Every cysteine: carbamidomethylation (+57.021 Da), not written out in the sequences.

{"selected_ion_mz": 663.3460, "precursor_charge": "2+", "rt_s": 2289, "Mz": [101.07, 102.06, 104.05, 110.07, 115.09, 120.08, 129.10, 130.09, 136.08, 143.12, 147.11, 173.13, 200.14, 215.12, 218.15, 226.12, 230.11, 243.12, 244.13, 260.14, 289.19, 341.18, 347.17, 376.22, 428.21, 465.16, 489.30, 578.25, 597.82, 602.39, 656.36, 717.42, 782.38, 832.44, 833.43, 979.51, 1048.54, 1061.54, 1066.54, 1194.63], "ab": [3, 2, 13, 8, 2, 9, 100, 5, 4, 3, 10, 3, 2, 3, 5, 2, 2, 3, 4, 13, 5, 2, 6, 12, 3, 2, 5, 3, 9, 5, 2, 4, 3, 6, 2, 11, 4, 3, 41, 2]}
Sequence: MKSFDDLLSAAK
Probability correct: 99%
Also possible: none found
Mods: none
Chemical formula: C58H96N14O19S
Precursor mass error: +5.8 ppm
Intensity explained: 84%
Bond coverage: 11 of 11
Taxon: Anaerostipes caccae
Measured neutral mass: 1324.677 Da
Stretches of unproven order: none
What each peak is:
- imm(M), 104.05
- imm(F), 120.08
- y1-H2O, 129.10
- y1-NH3, 130.09
- y1, 147.11
- y2-H2O, 200.14
- y2, 218.15
- int. SAA, 230.11
- b2-NH3, 243.12
- b2, 260.14
- y3, 289.19
- b3, 347.17
- y4, 376.22
- int. SFDD, 465.16
- y5, 489.30
- y11^2, 597.82
- y6, 602.39
- y7, 717.42
- y8, 832.44
- y9, 979.51
- y10-H2O, 1048.54
- y10, 1066.54
- y11, 1194.63

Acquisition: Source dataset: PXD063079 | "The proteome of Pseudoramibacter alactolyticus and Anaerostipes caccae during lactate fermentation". The study covers Anaerostipes caccae and Pseudoramibacter alactolyticus. Sample details: material: cells; time: mid-exponential phase. The peptides result from digestion with trypsin. Note that the data were acquired on Q Exactive with HCD fragmentation.